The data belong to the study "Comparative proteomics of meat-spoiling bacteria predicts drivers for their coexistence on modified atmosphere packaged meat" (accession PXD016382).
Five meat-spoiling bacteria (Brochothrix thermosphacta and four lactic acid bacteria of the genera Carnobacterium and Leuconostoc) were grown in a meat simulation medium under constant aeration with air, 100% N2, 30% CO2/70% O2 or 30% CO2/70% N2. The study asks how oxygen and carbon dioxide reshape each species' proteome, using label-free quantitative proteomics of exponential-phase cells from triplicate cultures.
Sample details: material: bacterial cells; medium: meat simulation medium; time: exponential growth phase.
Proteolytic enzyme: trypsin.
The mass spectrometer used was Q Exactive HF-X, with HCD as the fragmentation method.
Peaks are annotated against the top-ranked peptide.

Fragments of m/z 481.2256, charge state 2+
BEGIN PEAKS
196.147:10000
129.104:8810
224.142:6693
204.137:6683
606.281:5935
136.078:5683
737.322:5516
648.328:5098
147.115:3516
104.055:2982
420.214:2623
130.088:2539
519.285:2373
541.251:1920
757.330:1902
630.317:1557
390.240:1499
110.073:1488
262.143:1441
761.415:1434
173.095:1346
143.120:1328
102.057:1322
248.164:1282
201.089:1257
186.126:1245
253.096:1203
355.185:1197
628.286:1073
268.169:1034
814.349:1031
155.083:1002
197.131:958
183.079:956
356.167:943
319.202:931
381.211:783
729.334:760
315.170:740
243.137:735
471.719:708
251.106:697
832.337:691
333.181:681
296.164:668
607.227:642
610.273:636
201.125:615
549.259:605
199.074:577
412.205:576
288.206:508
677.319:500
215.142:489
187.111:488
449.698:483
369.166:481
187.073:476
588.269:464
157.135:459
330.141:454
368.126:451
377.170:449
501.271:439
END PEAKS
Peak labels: 147.115 y1 | 204.137 y2 | 333.181 y3 | 420.214 y4 | 549.259 y5 | 606.281 y6 | 737.322 y7 | 369.166 y7 2+ | 356.167 b3 | 129.104 y1-H2O | 130.088 y1-NH3 | 186.126 y2-H2O | 187.111 y2-NH3 | 315.170 y3-H2O | 588.269 y6-H2O | 197.131 a2 | 102.057 immonium E | 104.055 immonium M
Rank 1: (-17.03)-QLMGESEGK
Reliability: near certain, 99%
Could also be: none in contention
PTMs: cyclisation to pyroglutamate on the N-terminus
Theoretical neutral mass: 960.4222 Da
Precursor mass error: +15.0 ppm
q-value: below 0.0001
Precursor neutral mass: 960.437 Da
Probable co-eluting peptide: EAIEEAATK (2+), giving 201.089 b2 | 248.164 y2 | 319.202 y3 | 390.240 y4 | 519.285 y5 | 648.328 y6 | 761.415 y7